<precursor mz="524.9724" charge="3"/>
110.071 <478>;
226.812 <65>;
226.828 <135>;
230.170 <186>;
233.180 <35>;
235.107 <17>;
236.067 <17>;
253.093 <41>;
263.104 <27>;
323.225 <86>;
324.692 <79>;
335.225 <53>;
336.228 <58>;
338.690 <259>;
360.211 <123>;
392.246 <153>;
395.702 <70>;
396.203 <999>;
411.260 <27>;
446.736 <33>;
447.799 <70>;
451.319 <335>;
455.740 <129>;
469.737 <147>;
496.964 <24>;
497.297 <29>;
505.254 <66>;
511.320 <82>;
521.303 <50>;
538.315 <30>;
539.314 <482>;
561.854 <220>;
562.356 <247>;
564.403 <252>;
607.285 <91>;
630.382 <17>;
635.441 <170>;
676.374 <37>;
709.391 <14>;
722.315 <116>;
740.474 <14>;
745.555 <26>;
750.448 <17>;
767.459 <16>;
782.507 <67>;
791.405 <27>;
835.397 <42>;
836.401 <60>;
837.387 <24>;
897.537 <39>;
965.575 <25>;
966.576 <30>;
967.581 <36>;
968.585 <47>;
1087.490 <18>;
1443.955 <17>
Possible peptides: {"(tmtpro)-SFHDFALK(tmtpro)": "very high, 99%"}
Mods: a TMTpro tag on the N-terminus and a TMTpro tag on K8; Elemental formula: C62[13C]14H115N13[15N]4O18; Theoretical neutral mass: 1571.8957 Da; Precursor mass error: -0.2 ppm; Cleavages seen: 7 of 7; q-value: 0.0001; Protein match: UDP-N-acetylmuramate--L-alanine ligase (murC, P61676); Taxon: Bdellovibrio bacteriovorus; Neutral mass: 1571.895 Da; Order not shown by the fragments: none
Labelled peaks:
110.071 <478> <imm. H>;
226.812 <65> <?>;
226.828 <135> <?>;
230.170 <186> <?>;
233.180 <35> <?>;
235.107 <17> <int(DF-CO)>;
236.067 <17> <?>;
253.093 <41> <int(HD)>;
263.104 <27> <int(DF)>;
323.225 <86> <?>;
324.692 <79> <?>;
335.225 <53> <?>;
336.228 <58> <?>;
338.690 <259> <b3 2+>;
360.211 <123> <?>;
392.246 <153> <b1>;
395.702 <70> <?>;
396.203 <999> <b4 2+>;
411.260 <27> <?>;
446.736 <33> <?>;
447.799 <70> <?>;
451.319 <335> <y1>;
455.740 <129> <?>;
469.737 <147> <b5 2+>;
496.964 <24> <?>;
497.297 <29> <?>;
505.254 <66> <b6 2+>;
511.320 <82> <a2>;
521.303 <50> <b2-H2O>;
538.315 <30> <?>;
539.314 <482> <b2>;
561.854 <220> <?>;
562.356 <247> <?>;
564.403 <252> <y2>;
607.285 <91> <?>;
630.382 <17> <?>;
635.441 <170> <y3>;
676.374 <37> <b3>;
709.391 <14> <?>;
722.315 <116> <?>;
740.474 <14> <?>;
745.555 <26> <?>;
750.448 <17> <?>;
767.459 <16> <?>;
782.507 <67> <y4>;
791.405 <27> <b4>;
835.397 <42> <?>;
836.401 <60> <?>;
837.387 <24> <?>;
897.537 <39> <y5>;
965.575 <25> <?>;
966.576 <30> <?>;
967.581 <36> <?>;
968.585 <47> <?>;
1087.490 <18> <?>;
1443.955 <17> <?>

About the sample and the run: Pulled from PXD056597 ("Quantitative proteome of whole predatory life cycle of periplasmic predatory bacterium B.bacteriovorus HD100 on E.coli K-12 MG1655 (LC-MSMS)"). The biological material was derived from Bdellovibrio bacteriovorus HD100. The sample was digested using trypsin. Instrument | Orbitrap Fusion Lumos.